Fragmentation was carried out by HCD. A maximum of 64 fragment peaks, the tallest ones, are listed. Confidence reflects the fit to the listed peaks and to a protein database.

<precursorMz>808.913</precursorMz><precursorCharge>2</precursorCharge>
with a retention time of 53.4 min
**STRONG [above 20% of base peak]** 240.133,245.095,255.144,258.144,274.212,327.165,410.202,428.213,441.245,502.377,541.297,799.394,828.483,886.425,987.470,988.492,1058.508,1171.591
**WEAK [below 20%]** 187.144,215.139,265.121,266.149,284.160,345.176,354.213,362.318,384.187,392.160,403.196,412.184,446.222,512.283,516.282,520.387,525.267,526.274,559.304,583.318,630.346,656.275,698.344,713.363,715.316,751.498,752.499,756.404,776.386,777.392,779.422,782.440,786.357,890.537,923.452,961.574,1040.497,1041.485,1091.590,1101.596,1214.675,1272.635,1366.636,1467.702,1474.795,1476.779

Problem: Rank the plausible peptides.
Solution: (+43.01)-TLSTIATSTDAASVVH
How sure: strong, 90%
Next best: -

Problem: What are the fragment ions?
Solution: 187.14: int. TI-CO, 215.14: int. TI, 240.13: b2-H2O, 255.14: y2, 258.14: b2, 327.17: b3-H2O, 345.18: b3, 354.21: y3, 428.21: b4-H2O, 441.25: y4, 446.22: b4, 512.28: y5, 541.30: b5-H2O, 559.30: b5, 583.32: y6, 630.35: b6, 698.34: y7, 799.39: y8, 886.43: y9, 987.47: y10, 1040.50: y11-H2O, 1058.51: y11, 1171.59: y12, 1272.64: y13